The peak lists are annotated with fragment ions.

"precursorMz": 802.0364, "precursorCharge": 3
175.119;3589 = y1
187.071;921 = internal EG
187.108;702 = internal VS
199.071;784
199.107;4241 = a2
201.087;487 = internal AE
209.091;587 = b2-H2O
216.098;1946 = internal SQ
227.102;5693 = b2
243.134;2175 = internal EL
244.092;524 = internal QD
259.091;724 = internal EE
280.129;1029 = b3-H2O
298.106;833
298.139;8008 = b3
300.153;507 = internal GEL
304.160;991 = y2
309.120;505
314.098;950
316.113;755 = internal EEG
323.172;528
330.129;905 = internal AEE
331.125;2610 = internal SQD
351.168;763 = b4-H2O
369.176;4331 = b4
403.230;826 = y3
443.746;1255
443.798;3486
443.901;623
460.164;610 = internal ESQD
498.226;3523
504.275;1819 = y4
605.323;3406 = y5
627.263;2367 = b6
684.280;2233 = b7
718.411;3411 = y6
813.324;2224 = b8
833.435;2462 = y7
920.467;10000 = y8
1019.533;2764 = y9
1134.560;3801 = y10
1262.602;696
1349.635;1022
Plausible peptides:
  [+26.0157]-EAAAEEGELESQDVSDLTTVER, 90%
Modified residues: an acetaldehyde adduct on the N-terminus
Theoretical neutral mass: 2403.0925 Da
Error: -2.1 ppm
Backbone bonds with an ion: 16 of 21
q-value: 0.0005
Protein: Transcription initiation factor TFIID subunit 11 (TAF11, Q15544)
Taxon: Homo sapiens
Observed mass: 2403.087 Da
Residues whose order the peaks leave open: E1-A2, L9-Q12

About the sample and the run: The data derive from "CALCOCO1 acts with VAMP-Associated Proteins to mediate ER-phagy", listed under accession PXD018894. Organism: Homo sapiens. Sample conditions: strain: Flp-In T-REx HEK293; material: cell lysate; genotype: stable expression of EGFP-CALCOCO1; treatment: bait: EGFP-CALCOCO1; extract: GFP immunoprecipitate. The peptides result from digestion with trypsin. Acquisition details: instrument Q Exactive, fragmentation HCD.